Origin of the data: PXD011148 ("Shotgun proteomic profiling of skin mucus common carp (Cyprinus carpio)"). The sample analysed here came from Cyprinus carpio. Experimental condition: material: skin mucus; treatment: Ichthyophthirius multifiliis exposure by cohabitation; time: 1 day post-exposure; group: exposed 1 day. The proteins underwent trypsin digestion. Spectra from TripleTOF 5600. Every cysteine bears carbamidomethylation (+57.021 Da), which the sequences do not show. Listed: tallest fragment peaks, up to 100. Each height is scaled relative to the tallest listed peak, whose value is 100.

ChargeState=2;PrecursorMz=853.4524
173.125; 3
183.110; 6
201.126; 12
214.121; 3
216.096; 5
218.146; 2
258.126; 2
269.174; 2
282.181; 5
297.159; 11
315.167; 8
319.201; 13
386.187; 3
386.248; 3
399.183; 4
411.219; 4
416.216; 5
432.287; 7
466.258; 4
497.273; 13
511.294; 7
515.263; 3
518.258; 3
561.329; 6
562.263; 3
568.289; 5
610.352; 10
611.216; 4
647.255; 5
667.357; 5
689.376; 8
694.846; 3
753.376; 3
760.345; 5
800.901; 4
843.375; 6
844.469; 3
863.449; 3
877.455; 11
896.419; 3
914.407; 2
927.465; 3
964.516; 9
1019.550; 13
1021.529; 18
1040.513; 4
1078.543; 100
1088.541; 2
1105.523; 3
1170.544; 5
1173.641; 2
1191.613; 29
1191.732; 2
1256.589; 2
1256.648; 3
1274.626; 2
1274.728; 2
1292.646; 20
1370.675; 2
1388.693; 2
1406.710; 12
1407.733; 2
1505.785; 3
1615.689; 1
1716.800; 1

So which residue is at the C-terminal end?
Lysine, written K.

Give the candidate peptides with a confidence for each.
VTVNTLGGSSTQEITAK
Reliability: confident

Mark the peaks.
a2 (173.13); b2-H2O (183.11); b2 (201.13); VN internal (214.12); NT internal (216.10); y2 (218.15); b3-H2O (282.18); TVN-H2O internal (297.16); TVN internal (315.17); y3 (319.20); TVNT internal (416.22); y4 (432.29); b5-H2O (497.27); y5 (561.33); b6-H2O (610.35); y6 (689.38); y14-H2O²⁺ (694.85); y8 (877.46); y10 (1021.53); y11 (1078.54); y12 (1191.61); b13-H2O (1256.59); b13 (1274.63); y13 (1292.65); b14-NH3 (1370.68); y14-H2O (1388.69); y14 (1406.71); y15 (1505.79)

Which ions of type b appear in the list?
b2 and b13.

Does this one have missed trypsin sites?
Missed cleavages: none.

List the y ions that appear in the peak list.
y2, y3, y4, y5, y6, y8, y10, y11, y12, y13, y14 and y15.